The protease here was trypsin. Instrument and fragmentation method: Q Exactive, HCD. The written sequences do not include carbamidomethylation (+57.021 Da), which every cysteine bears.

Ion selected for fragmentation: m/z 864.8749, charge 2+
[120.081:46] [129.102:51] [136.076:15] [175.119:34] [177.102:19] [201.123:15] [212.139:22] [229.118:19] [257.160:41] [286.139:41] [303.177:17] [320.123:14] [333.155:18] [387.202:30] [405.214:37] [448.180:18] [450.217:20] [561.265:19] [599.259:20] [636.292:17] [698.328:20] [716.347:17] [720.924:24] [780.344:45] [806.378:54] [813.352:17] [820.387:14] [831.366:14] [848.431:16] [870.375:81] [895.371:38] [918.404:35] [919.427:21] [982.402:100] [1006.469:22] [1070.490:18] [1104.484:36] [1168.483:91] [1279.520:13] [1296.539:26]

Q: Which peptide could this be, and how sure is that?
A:
  LDGFQWSDGSWM(+15.99)QR: 0.98

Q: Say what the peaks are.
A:
m/z 175.119: y1 +R
m/z 303.177: y2 +Q
m/z 450.217: y3 +M(+15.99)
m/z 636.292: y4 +W
m/z 780.344: y6 +GS
m/z 895.371: y7 +D
m/z 982.402: y8 +S
m/z 1168.483: y9 +W
m/z 1296.539: y10 +Q
m/z 229.118: b2 +LD
m/z 286.139: b3 +G
m/z 561.265: b5 +FQ
m/z 716.347: y6-CH4SO
m/z 918.404: y8-CH4SO
m/z 1104.484: y9-CH4SO
m/z 201.123: a2
m/z 320.123: int. DGF
m/z 333.155: int. GFQ
m/z 448.180: int. DGFQ
m/z 120.081: F immonium

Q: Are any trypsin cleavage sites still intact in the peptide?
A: No missed cleavages.

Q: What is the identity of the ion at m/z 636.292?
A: For m/z 636.292, the assignment is y4: the last 4 residues (WMQR), charge 1+.

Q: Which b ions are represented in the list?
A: b2, b3 and b5.

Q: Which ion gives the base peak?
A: The peak at m/z 982.402 is the ion y8, which here means the last 8 residues (SDGSWMQR), charge 1+.